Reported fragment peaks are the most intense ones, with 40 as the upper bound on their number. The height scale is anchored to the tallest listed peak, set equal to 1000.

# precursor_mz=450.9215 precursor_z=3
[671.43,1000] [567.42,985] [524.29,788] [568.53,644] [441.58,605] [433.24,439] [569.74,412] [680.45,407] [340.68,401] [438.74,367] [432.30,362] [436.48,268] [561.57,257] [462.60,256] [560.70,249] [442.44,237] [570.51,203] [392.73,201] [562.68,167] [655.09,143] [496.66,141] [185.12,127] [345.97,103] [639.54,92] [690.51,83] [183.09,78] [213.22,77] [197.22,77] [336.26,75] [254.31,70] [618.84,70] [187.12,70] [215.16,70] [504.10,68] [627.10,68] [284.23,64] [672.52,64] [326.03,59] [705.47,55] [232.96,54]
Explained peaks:
  567.42 y5
  680.45 y6
  340.68 y6++
  462.60 y8++
  213.22 b2
  524.29 b5
  671.43 b6
  336.26 b6++
  392.73 b7++
  436.48 b8++
  185.12 a2
  672.52 b6 iso1
Potential peptides:
* VIVDPFISNNPK(+8.01) (confidence 75%)
Neutral mass: 1349.743 Da

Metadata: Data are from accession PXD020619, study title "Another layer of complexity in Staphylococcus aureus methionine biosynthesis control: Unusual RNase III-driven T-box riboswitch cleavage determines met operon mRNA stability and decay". This sample is of Staphylococcus aureus subsp. aureus str. Newman origin. Sample details: strain: Newman; material: cells; medium: chemically defined medium without methionine; treatment: methionine addition after methionine deprivation; dose: 10 mM methionine. Peptides were generated by digestion with trypsin. The fragment scans are low resolution (about ±0.5 m/z).